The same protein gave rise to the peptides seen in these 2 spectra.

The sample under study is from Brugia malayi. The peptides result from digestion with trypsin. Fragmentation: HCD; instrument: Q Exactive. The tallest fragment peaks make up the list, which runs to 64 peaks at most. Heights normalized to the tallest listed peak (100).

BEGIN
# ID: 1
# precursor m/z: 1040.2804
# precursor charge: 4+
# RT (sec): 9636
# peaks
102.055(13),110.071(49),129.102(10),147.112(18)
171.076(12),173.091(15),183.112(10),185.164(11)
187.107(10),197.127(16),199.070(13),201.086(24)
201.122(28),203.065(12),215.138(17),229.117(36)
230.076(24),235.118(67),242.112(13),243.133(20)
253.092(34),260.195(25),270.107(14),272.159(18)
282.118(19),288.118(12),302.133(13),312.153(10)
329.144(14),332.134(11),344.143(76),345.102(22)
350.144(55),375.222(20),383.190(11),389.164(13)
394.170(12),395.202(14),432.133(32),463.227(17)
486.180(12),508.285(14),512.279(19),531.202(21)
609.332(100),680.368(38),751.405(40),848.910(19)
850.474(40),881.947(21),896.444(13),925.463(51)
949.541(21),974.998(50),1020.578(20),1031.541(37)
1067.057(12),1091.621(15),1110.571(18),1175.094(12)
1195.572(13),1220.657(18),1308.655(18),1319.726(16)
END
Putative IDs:
  IDDLMNVSGHLLSTAEIESALVSDNDVVEAAVVAAPHDIK (confident)
Assignments: 147.11: y1, 260.20: y2, 375.22: y3, 512.28: y4, 609.33: y5, 680.37: y6, 751.41: y7, 850.47: y8, 949.54: y9, 1020.58: y10, 1091.62: y11, 1220.66: y12, 1319.73: y13, 881.95: y17^2, 925.46: y18^2, 975.00: y19^2, 1031.54: y20^2, 1067.06: y21^2, 1110.57: y22^2, 1175.09: y23^2, 229.12: b2, 344.14: b3, 1195.57: b11, 1308.66: b12, 848.91: b16^2, 129.10: y1-H2O, 896.44: b17-H2O^2, 201.12: a2, 173.09: internal TA, 187.11: internal VS, 201.09: internal AE, 203.07: internal SD, 215.14: internal EI-CO, 230.08: internal DN, 235.12: internal PH, 243.13: internal EI, 253.09: internal HD, 270.11: internal ESA-H2O, 272.16: internal SAL, 282.12: internal SGH, 288.12: internal ESA, 302.13: internal TAE, 329.14: internal NDV, 345.10: internal DND, 350.14: internal PHD, 389.16: internal STAE, 395.20: internal SGHL, 432.13: internal SDND, 463.23: internal PHDI, 102.06: immonium E, 110.07: immonium H

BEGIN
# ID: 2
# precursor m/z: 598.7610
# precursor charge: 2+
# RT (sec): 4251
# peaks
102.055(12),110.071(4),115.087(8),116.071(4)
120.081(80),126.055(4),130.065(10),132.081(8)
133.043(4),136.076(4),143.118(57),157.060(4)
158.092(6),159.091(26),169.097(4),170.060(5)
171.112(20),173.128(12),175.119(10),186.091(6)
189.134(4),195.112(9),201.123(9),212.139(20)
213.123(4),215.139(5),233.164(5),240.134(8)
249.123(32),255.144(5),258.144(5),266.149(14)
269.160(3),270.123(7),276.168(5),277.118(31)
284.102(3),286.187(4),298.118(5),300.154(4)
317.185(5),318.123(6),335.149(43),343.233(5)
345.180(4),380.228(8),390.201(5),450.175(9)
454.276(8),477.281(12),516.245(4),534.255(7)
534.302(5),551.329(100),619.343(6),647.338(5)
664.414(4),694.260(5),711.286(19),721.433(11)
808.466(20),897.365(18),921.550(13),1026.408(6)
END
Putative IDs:
  GLEWNFDC[Carbamidomethyl]R (confident)
Assignments: 175.12: y1, 335.15: y2, 450.18: y3, 711.29: y5, 897.37: y6, 1026.41: y7, 171.11: b2, 300.15: b3, 158.09: y1-NH3, 318.12: y2-NH3, 694.26: y5-NH3, 143.12: a2, 102.06: immonium E, 120.08: immonium F, 133.04: immonium C(cam), 159.09: immonium W

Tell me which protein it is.
Acetyl-coenzyme A synthetase (Bma-acs-19, A0A1P6BVP6).

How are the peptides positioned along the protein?
GLEWNFDCR (72-80), IDDLMNVSGHLLSTAEIESALVSDNDVVEAAVVAAPHDIK (550-589).

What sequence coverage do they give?
Sequence coverage: 49/686 residues, 7%.